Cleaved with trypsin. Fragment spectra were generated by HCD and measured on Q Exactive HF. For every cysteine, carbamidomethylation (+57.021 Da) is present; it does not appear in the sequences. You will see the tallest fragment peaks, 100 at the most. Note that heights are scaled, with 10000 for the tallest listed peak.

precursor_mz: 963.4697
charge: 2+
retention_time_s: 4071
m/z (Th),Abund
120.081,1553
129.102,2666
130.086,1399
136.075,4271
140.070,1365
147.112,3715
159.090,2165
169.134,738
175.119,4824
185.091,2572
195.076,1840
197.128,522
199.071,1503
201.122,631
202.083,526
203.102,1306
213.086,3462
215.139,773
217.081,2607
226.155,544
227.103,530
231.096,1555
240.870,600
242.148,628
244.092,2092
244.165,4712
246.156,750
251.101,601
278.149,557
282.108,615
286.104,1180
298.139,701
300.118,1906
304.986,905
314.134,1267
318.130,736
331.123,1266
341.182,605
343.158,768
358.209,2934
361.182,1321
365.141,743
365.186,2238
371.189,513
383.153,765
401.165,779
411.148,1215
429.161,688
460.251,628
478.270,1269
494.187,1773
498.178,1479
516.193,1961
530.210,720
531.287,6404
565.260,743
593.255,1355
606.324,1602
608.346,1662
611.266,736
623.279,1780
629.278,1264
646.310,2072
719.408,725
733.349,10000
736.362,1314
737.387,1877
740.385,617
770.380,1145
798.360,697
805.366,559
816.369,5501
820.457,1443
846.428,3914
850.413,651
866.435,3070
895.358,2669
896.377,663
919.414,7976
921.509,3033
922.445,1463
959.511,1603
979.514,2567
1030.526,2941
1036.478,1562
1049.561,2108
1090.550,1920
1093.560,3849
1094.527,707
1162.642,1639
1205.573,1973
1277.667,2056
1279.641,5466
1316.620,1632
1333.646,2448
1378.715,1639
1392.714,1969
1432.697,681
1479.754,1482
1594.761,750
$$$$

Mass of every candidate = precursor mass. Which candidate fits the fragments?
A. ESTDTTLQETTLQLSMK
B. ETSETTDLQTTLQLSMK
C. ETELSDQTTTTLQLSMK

B, i.e. ETSETTDLQTTLQLSMK. Matched b and y ions by option: 11 for A, 16 for B and 9 for C.

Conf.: confident
Ion assignments:
147.112  y1
213.086  b2-H2O
921.509  y8
129.102  y1-H2O
365.186  y3
1049.561  y9
1277.667  y11
300.118  b3-H2O
1162.642  y10
1378.715  y12
606.324  y5
231.096  b2
1479.754  y13
820.457  y7
130.086  y1-NH3
203.102  a2
478.270  y4
318.130  b3
719.408  y6
530.210  b5-H2O
429.161  b4-H2O
460.251  y4-H2O
740.385  y13++
278.149  y2